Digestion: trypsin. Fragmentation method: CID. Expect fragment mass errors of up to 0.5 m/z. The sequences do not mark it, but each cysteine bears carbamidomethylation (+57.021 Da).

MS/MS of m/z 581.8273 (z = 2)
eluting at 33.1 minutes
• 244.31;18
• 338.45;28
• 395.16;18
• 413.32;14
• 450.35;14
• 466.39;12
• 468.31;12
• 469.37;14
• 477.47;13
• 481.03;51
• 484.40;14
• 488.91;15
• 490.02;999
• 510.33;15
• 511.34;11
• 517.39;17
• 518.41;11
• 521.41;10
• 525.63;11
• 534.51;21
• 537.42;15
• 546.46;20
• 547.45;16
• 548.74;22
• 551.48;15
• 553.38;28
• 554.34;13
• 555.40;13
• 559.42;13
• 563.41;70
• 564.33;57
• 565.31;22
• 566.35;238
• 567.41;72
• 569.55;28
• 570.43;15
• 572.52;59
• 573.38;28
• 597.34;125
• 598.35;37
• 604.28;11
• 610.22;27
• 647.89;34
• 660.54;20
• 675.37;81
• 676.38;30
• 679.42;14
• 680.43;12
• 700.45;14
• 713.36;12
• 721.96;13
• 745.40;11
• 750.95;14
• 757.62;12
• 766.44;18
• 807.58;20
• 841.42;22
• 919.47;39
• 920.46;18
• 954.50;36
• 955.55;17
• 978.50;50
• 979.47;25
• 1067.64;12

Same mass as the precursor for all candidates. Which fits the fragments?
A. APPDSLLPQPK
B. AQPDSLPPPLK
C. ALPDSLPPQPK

C fits best. For the b and y ions, the match counts are 5 for A, 2 for B and 11 for C.

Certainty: very high
Peak assignments: y9^2 (490.02), y5 (566.35), y5 13C (567.41), b6 (597.34), b6 13C (598.35), b9 (919.47), b9 13C (920.46), y9 (978.50), y9 13C (979.47)